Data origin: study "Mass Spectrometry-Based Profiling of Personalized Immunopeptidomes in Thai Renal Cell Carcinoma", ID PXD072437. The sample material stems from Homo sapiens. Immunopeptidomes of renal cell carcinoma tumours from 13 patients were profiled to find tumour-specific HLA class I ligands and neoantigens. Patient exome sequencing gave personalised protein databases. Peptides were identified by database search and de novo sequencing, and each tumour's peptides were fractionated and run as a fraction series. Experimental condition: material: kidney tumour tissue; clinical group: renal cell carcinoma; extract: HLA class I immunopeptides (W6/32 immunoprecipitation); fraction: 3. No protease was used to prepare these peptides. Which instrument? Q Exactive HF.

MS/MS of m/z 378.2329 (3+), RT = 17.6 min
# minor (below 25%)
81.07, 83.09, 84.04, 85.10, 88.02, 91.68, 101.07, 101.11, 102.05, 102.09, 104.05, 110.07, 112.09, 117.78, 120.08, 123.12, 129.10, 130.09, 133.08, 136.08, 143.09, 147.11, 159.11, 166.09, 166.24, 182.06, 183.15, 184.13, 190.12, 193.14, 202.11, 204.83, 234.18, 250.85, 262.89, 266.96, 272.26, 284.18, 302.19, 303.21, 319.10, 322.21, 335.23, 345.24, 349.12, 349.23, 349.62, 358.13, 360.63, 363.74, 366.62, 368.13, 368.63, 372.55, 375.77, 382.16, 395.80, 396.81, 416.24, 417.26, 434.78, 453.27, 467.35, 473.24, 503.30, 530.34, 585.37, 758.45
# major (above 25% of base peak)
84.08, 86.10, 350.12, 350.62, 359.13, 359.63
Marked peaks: 147.11 y1, 417.26 y3, 530.34 y4, 322.21 y5^2, 758.45 y6, 453.27 y7^2, 129.10 y1-18, 130.09 y1-17, 473.24 b4-17, 101.11 a1, 372.55 parent-17^3, 84.08 Imm-K-17, 86.10 Imm-L/I, 112.09 Imm-R-17, 120.08 Imm-F
Interpretation: KVFDLLNRK - very strong, 99%
PTMs: none
Molecular formula: C52H89N15O13
Calculated mass: 1131.6764 Da
Precursor error: +0.4 ppm
Matched intensity: 23%
Backbone bonds with an ion: 6 of 8
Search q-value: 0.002
Taxon: Homo sapiens
Order not fixed by the main ion series: K1-V2, N7-R8